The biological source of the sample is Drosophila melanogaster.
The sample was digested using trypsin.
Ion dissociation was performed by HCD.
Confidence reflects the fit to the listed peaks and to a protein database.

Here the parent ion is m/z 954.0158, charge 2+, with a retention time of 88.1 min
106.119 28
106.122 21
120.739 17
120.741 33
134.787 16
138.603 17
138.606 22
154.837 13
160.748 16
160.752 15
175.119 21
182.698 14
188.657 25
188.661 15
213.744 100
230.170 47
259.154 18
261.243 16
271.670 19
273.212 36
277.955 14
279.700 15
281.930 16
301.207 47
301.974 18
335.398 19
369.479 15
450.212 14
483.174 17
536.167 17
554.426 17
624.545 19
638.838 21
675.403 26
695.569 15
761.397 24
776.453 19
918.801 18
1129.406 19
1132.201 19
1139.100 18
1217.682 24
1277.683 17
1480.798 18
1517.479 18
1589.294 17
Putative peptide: (+229.16)-ALFNTIAADNLVMER
Estimated confidence: probable, 90%
Other possibilities: none found
Mods: a TMT 6/10/11-plex tag on the N-terminus
Theoretical neutral mass: 1906.0185 Da
Backbone bonds with an ion: 5 of 14
Protein: Telomere-associated protein RIF1 (Rif1, Q9XZ34)
Taxon: Drosophila melanogaster
Order not shown by the fragments: L2-N4, I6-D9, N10-E14
Ion assignments:
ion	m/z
tag ion	230.170
b1	301.207
a1	273.212
b4	675.403
y6	761.397
y1	175.119
b5	776.453